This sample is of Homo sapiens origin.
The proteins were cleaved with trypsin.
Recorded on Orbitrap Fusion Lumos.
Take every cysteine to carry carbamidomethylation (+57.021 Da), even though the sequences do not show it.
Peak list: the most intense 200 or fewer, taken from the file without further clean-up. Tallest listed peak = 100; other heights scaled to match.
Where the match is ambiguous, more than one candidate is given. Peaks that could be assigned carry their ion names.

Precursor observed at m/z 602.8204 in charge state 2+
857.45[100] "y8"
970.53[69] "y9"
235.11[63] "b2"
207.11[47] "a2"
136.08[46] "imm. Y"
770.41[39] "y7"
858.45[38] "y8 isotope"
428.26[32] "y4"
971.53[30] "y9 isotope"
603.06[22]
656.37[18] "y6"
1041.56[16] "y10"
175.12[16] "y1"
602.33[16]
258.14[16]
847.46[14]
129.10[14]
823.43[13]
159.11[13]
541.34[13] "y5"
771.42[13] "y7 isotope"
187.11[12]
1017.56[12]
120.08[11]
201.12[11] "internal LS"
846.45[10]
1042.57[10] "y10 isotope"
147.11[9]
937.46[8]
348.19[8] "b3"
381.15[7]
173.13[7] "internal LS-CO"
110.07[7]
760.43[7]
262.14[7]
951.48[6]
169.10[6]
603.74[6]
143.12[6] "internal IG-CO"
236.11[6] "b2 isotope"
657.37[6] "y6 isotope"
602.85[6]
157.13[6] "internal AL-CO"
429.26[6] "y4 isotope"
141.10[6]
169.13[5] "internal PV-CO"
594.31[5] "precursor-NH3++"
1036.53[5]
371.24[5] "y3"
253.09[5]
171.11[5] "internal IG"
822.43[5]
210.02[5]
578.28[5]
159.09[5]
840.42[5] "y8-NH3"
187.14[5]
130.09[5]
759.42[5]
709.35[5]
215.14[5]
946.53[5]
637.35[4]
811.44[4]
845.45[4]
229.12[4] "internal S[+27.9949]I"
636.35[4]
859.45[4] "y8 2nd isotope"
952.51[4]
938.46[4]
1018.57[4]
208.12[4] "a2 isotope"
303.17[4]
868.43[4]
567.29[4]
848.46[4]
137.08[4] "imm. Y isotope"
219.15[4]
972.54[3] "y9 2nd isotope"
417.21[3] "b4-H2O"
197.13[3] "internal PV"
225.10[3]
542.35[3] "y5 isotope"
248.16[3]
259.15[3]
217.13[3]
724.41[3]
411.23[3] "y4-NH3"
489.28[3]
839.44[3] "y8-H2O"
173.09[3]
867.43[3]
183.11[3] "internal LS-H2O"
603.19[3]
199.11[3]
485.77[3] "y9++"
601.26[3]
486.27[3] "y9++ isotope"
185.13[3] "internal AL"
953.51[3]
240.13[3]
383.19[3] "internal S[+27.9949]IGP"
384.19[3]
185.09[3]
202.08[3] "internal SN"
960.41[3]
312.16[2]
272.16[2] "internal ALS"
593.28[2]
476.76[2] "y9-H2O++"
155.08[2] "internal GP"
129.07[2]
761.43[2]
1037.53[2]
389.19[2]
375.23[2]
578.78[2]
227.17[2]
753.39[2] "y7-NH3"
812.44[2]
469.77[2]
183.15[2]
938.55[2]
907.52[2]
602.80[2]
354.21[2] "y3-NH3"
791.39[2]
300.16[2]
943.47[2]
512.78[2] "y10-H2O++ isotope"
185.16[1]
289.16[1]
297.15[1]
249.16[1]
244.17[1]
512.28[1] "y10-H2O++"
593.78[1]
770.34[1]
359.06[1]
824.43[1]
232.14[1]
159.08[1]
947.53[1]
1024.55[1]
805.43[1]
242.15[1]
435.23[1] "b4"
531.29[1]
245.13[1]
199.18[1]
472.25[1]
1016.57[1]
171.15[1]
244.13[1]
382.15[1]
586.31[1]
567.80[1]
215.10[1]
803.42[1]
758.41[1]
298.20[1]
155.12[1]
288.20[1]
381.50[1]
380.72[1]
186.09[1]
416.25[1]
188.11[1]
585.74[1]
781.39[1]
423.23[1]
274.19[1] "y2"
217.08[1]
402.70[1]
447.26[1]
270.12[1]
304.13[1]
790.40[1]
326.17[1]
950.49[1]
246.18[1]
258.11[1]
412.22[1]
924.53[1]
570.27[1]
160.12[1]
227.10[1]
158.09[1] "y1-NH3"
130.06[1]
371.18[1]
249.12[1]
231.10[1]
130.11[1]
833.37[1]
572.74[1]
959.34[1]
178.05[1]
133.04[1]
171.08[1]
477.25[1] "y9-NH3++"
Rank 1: YALSNS[+27.9949]IGPVR [90%]
Mods: formylation on S6 | Theoretical neutral mass: 1203.6248 Da | Matched intensity: 59% | Backbone bonds with an ion: 10 of 10 | From protein: Nidogen-1 (NID1, P14543) | Position in protein: 651-661 | Protein's organism: Homo sapiens | Precursor neutral mass: 1203.626 Da | Order taken from the database: none